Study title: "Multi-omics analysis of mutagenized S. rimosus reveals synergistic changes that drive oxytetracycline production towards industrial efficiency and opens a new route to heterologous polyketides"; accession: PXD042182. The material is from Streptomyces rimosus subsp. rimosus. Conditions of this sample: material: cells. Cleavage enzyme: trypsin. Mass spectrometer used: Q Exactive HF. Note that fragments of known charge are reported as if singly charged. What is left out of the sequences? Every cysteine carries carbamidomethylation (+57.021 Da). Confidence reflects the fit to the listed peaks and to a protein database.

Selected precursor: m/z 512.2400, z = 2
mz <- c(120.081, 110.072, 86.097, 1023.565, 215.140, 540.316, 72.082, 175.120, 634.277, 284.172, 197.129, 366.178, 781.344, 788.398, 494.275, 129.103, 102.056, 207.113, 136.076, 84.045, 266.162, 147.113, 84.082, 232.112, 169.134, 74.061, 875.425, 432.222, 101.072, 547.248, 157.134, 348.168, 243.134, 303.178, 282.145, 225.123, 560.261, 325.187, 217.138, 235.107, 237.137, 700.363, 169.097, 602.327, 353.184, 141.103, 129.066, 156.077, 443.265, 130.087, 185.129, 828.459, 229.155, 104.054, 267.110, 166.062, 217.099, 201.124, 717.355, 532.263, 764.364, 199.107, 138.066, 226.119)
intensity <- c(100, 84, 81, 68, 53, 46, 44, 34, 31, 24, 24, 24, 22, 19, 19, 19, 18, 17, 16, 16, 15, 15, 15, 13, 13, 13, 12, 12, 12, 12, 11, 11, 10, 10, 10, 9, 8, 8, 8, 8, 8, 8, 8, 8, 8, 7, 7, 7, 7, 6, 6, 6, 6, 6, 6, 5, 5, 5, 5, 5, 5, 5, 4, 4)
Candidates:
1. ELFSDEQR | 0.99
Mods: none | Molecular formula: C43H66N12O17 | Matched intensity: 37% | Precursor neutral mass: 1022.465 Da | Order not fixed by the main ion series: E1-L2
Peaks accounted for: 175.120 -> y1 | 303.178 -> y2 | 432.222 -> y3 | 547.248 -> y4 | 634.277 -> y5 | 781.344 -> y6 | 243.134 -> b2 | 225.123 -> b2-H2O | 102.056 -> a1 | 215.140 -> a2 | 84.045 -> E-H2O immonium | 86.097 -> L/I immonium | 101.072 -> Q immonium | 120.081 -> F immonium